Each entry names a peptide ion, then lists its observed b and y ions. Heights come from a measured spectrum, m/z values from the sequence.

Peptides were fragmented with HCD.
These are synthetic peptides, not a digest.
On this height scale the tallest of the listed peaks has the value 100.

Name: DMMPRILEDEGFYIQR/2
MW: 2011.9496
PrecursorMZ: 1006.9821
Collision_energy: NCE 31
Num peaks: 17
175.12 14 y1+
247.07 6 b2+
303.18 2 y2+
783.41 14 y6+
818.43 14 y13++
912.46 37 y7+
949.47 100 y15++
986.48 16 b8+
1027.48 11 y8+
1101.51 23 b9+
1156.53 6 y9+
1230.55 7 b10+
1269.61 9 y10+
1287.57 3 b11+
1382.70 6 y11+
1434.64 2 b12+
1597.70 2 b13+

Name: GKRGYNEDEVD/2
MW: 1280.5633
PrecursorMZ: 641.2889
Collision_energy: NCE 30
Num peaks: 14
134.04 5 y1+
233.11 20 y2+
342.22 3 b3+
362.16 2 y3+
399.25 1 b4+
403.20 4 b7++
460.71 39 b8++
525.24 100 b9++
562.31 3 b5+
574.77 57 b10++
676.35 6 b6+
805.40 11 b7+
920.42 18 b8+
1049.46 40 b9+

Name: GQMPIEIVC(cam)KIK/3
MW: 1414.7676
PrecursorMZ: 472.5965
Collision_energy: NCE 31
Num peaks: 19
147.11 14 y1+
186.09 81 b2+
260.20 7 y2+
274.66 1 y4++
317.13 4 b3+
324.20 3 y5++
380.74 3 y6++
388.29 6 y3+
445.26 5 y7++
501.80 9 y8++
548.32 24 y4+
550.33 100 y9++
615.85 38 y10++
647.39 29 y5+
656.31 1 b6+
760.47 23 y6+
889.52 47 y7+
1002.60 16 y8+
1099.65 7 y9+

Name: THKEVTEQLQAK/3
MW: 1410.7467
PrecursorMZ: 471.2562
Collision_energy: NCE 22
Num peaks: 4
413.21 25 b7++
459.29 25 y4+
587.33 100 y10++
716.39 25 y6+

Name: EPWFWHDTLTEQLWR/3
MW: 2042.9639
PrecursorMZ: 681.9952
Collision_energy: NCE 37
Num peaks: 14
175.12 45 y1+
227.10 4 b2+
361.20 45 y2+
474.28 49 y3+
602.34 77 y4+
649.83 32 y10++
731.38 57 y5+
742.87 4 y11++
816.40 4 y12++
832.43 100 y6+
945.52 20 y7+
1046.56 32 y8+
1161.59 48 y9+
1298.65 16 y10+